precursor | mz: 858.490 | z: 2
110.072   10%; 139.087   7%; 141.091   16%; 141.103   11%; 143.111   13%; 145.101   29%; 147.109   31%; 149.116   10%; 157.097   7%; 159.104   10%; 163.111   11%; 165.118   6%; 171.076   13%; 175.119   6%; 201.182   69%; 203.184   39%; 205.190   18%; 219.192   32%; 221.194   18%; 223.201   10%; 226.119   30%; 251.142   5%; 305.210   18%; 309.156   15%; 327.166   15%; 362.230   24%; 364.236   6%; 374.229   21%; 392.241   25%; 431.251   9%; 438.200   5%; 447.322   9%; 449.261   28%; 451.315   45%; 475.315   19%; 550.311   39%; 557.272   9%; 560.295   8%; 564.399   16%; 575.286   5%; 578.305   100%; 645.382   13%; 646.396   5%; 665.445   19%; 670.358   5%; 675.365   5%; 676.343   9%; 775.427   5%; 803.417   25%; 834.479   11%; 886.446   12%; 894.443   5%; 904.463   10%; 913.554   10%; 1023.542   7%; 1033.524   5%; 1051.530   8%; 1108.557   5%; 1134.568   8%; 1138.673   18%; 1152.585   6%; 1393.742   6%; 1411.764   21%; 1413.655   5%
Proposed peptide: [iTRAQ8plex]-SGEPQTFTLK[iTRAQ8plex]
Estimated confidence: confident, 99%
Modified residues: an iTRAQ 8-plex tag on the N-terminus and an iTRAQ 8-plex tag on K10; Formula: C63[13C]14H126N18[15N]2O23; Bonds covered: 9 of 9; Order not fixed by the main ion series: none
Marked peaks: 451.32 -> y1 | 564.40 -> y2 | 665.45 -> y3 | 913.55 -> y5 | 1138.67 -> y7 | 392.24 -> b1 | 449.26 -> b2 | 578.31 -> b3 | 675.37 -> b4 | 803.42 -> b5 | 904.46 -> b6 | 1051.53 -> b7 | 1152.59 -> b8 | 431.25 -> b2-18 | 560.30 -> b3-18 | 886.45 -> b6-18 | 1033.52 -> b7-18 | 1134.57 -> b8-18 | 550.31 -> a3 | 1023.54 -> a7 | 309.16 -> int PQT-18 | 327.17 -> int PQT | 305.21 -> cleaved tag

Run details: The sample material stems from Capra hircus. Conditions of this sample: strain: Anhui white goat; material: ovary; itraq mix: prepubertal and pubertal ovaries. Proteins were subjected to digestion with trypsin. Tandem mass spectra were obtained on Q Exactive HF.